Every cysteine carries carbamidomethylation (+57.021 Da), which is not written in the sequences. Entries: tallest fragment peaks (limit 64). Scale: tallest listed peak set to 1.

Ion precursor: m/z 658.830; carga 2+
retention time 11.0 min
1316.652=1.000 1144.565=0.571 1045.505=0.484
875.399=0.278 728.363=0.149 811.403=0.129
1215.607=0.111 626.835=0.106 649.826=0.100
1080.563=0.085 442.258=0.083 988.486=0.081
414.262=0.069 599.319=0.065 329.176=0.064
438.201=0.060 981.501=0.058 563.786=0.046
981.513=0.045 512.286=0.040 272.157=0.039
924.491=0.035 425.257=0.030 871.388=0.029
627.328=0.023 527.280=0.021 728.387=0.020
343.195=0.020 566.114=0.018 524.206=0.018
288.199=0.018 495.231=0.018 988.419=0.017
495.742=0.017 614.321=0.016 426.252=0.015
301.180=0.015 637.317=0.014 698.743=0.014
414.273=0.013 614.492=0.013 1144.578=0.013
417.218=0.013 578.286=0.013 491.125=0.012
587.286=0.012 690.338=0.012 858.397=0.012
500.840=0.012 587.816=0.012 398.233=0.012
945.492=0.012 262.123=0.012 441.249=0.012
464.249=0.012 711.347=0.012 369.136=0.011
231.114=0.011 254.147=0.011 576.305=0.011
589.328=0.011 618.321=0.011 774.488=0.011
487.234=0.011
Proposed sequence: TAVGIM(+15.99)ESSHIR
Chance of being right: 99%
Other contenders: -
Calculated monoisotopic mass: 1315.6554 Da; Cleavages seen: 10 of 11; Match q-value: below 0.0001; Measured neutral mass: 1315.645 Da; Stretches of unproven order: I11-R12
Fragment ions:
1316.652=1.000(precursor) 1144.565=0.571(?) 1045.505=0.484(y9)
875.399=0.278(y7) 728.363=0.149(y6) 811.403=0.129(?)
1215.607=0.111(y11) 626.835=0.106(?) 649.826=0.100(precursor-H2O++)
1080.563=0.085(y10-CH4SO) 442.258=0.083(b5) 988.486=0.081(y8)
414.262=0.069(?) 599.319=0.065(y5) 329.176=0.064(b4)
438.201=0.060(y7++) 981.501=0.058(y9-CH4SO) 563.786=0.046(y10-H2O++)
981.513=0.045(?) 512.286=0.040(y4) 272.157=0.039(b3)
924.491=0.035(?) 425.257=0.030(y3) 871.388=0.029(?)
627.328=0.023(?) 527.280=0.021(?) 728.387=0.020(?)
343.195=0.020(?) 566.114=0.018(?) 524.206=0.018(?)
288.199=0.018(y2) 495.231=0.018(?) 988.419=0.017(?)
495.742=0.017(?) 614.321=0.016(?) 426.252=0.015(?)
301.180=0.015(?) 637.317=0.014(?) 698.743=0.014(?)
414.273=0.013(?) 614.492=0.013(?) 1144.578=0.013(y10)
417.218=0.013(?) 578.286=0.013(?) 491.125=0.012(?)
587.286=0.012(?) 690.338=0.012(?) 858.397=0.012(?)
500.840=0.012(?) 587.816=0.012(?) 398.233=0.012(?)
945.492=0.012(?) 262.123=0.012(?) 441.249=0.012(?)
464.249=0.012(?) 711.347=0.012(y6-NH3) 369.136=0.011(?)
231.114=0.011(?) 254.147=0.011(b3-H2O) 576.305=0.011(?)
589.328=0.011(?) 618.321=0.011(?) 774.488=0.011(?)
487.234=0.011(?)

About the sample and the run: enzyme=trypsin.